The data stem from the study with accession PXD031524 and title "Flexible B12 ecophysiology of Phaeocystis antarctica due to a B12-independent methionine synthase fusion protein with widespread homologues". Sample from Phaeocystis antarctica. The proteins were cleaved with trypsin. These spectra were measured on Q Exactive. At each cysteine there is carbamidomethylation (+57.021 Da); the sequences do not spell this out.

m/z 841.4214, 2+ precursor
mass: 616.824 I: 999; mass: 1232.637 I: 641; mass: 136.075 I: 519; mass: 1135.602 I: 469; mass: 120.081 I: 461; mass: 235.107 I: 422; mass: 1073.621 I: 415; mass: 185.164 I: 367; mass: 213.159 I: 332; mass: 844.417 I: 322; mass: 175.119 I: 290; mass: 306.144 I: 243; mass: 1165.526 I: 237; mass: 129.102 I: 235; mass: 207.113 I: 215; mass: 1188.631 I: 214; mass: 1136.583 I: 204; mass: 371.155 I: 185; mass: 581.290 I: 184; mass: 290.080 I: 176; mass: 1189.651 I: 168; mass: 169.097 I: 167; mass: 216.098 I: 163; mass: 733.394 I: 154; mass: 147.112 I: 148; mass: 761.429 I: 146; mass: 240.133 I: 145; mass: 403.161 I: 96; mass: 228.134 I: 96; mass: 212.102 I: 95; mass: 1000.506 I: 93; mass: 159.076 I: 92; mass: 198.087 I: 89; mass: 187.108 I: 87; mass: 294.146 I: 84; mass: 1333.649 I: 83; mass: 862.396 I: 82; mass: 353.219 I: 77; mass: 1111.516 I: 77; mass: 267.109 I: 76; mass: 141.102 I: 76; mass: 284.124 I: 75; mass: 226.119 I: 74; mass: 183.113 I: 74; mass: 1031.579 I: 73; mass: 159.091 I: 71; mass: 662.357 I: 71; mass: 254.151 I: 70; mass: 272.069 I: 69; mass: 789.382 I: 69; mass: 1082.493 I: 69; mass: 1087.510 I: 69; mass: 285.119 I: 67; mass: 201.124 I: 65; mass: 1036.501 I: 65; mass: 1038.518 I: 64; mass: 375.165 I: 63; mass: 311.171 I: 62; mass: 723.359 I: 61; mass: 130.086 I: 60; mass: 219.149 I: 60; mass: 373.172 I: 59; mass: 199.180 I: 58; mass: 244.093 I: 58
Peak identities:
175.119,y1 +R
662.357,y5
733.394,y6 +A
1038.518,y9 +GTF
1135.602,y10 +P
1232.637,y11 +P
616.824,y11²⁺
216.098,b2 +QS
198.087,b2-H2O
285.119,b3-H2O
306.144,GTF internal
120.081,imm. F
136.075,imm. Y
Assignment: QSSFPPGTFAPYQVR (confidence 0.99)
Formula: C78H112N20O22
Precursor error: +1.3 ppm
Explained intensity: 39%
Bonds covered: 7 of 14
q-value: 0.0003
Protein: CobW/HypB/UreG nucleotide-binding domain-containing protein (PANT1444_LOCUS3767, A0A7S0HD81)
Residues: 57-71
Species: Phaeocystis antarctica
Measured neutral mass: 1680.828 Da
Order not fixed by the main ion series: Q1-S2, S3-F4, G7-F9, P11-V14